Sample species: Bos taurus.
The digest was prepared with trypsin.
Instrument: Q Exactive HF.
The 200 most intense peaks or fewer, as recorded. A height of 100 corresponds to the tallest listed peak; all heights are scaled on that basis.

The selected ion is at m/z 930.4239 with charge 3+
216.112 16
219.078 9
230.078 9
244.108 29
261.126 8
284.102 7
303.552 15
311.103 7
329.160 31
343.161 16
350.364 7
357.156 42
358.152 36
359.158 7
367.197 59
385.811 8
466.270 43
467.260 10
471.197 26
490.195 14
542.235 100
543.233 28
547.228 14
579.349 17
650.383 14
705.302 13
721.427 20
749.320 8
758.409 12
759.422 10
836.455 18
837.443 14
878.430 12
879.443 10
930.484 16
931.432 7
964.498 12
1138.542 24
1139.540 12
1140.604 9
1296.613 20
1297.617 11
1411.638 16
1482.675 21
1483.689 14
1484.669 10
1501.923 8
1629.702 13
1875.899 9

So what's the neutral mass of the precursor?
It is 2788.250 Da, since (m/z − 1.00728) × 3 gives that value.

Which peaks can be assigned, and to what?
216.11  GW-CO internal
219.08  M(ox)A internal
230.08  DN internal
244.11  GW internal
261.13  LM(ox) internal
329.16  a3
343.16  IDN internal
357.16  b3
358.15  GWN internal
359.16  GWN internal isotope
367.20  y3
466.27  y4
471.20  b4
490.20  DNLM(ox) internal
542.24  b5
579.35  y5
650.38  y6
705.30  b6
721.43  y7
836.46  y8
964.50  y9
1138.54  y10
1139.54  y10 isotope
1296.61  y12
1297.62  y12 isotope
1411.64  y13
1482.68  y14
1483.69  y14 isotope
1629.70  y15

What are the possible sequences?
(ac)-AGWNAYIDNLM(ox)ADGTC(pam)QDAAIVGYK, 99%